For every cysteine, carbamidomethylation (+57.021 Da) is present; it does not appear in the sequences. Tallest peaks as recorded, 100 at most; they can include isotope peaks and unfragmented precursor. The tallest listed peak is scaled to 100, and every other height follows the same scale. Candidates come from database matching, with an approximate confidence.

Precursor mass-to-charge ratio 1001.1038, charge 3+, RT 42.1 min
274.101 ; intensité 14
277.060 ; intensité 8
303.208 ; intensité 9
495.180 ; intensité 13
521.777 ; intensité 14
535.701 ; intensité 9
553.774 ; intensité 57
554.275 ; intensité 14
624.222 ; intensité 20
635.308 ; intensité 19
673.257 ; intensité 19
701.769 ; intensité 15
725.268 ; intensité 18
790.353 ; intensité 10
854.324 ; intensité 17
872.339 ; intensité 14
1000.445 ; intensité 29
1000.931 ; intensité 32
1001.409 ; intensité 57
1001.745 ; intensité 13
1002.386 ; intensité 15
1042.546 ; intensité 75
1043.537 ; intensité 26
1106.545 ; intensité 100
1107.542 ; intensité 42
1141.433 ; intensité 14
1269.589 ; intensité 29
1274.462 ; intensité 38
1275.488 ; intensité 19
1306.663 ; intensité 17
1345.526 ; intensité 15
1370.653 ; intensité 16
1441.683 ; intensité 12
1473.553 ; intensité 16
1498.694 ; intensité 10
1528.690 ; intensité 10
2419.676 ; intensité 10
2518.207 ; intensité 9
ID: [Acetyl]-ADEHETFESADAGASATYPM[Oxidation]QCSALRK
Match probability: 99%
Also possible: none found
Modifications: acetylation on the N-terminus and oxidation on M20; Molecular formula: C124H189N35O48S2; Theoretical neutral mass: 3000.2866 Da; Mass error: +1.0 ppm; Cleavages seen: 13 of 26; Neutral mass: 3000.290 Da
Marked peaks: 1106.545 (y9) | 1042.546 (y9-CH4SO) | 553.774 (y9²⁺) | 1107.542 (y9 isotope) | 1274.462 (b11) | 1269.589 (y10) | 624.222 (b5) | 673.257 (b12²⁺) | 635.308 (y10²⁺) | 725.268 (b6) | 854.324 (b7-H2O) | 1370.653 (y11) | 1473.553 (b14) | 1345.526 (b12) | 701.769 (b13²⁺) | 1141.433 (b10-H2O) | 554.275 (y9²⁺ isotope) | 521.777 (y9-CH4SO²⁺) | 872.339 (b7) | 274.101 (SAD internal) | 495.180 (b4) | 1441.683 (y12) | 1528.690 (y13) | 303.208 (y2) | 535.701 (b9-H2O²⁺)

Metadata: Source organism: Aspergillus brasiliensis CBS 101740. Experimental condition: strain: CBS 101740; material: conidia; treatment: pulsed light; dose: 1.24 J/cm2. Proteins were proteolysed with trypsin. The experiment used Q Exactive HF as its mass spectrometer.